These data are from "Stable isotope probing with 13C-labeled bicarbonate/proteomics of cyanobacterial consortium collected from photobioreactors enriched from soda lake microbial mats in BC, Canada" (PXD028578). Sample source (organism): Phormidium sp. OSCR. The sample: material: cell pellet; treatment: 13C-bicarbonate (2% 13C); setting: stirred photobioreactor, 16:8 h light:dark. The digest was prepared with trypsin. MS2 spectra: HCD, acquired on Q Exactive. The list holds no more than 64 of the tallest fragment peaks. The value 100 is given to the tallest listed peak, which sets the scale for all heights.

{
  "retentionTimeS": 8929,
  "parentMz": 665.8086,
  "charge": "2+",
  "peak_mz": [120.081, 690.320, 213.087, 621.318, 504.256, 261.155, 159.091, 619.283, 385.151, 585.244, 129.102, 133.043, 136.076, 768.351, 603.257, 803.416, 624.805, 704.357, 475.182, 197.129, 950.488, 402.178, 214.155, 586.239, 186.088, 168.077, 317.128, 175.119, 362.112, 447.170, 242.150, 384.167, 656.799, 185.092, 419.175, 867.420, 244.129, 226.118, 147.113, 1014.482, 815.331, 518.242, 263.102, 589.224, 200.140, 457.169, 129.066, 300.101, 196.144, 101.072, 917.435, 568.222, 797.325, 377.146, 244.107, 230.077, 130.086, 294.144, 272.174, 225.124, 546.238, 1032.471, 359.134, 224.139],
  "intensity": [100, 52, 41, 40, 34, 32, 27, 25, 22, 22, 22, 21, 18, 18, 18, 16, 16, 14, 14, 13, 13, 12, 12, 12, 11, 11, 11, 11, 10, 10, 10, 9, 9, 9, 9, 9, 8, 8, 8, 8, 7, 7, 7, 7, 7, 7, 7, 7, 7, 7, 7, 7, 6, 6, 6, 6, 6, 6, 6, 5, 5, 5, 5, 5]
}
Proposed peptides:
#1 QGMFVM(ox)PFMAR | very high
Mods: oxidation on M6 | Molecular formula: C59H91N15O14S3 | Intensity explained: 31% | Cleavages seen: 6 of 10 | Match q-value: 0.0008
Interpreted peaks: 101.072 -> a1+, 120.081 -> imm F, 168.077 -> b2-H2O+, 175.119 -> y1+, 186.088 -> b2+, 300.101 -> b3-NH3+, 317.128 -> b3+, 447.170 -> b4-NH3+, 546.238 -> b5-NH3+, 621.318 -> y5+, 656.799 -> parent-H2O++, 704.357 -> y6-CH4SO+, 768.351 -> y6+, 867.420 -> y7+, 950.488 -> y8-CH4SO+, 1014.482 -> y8+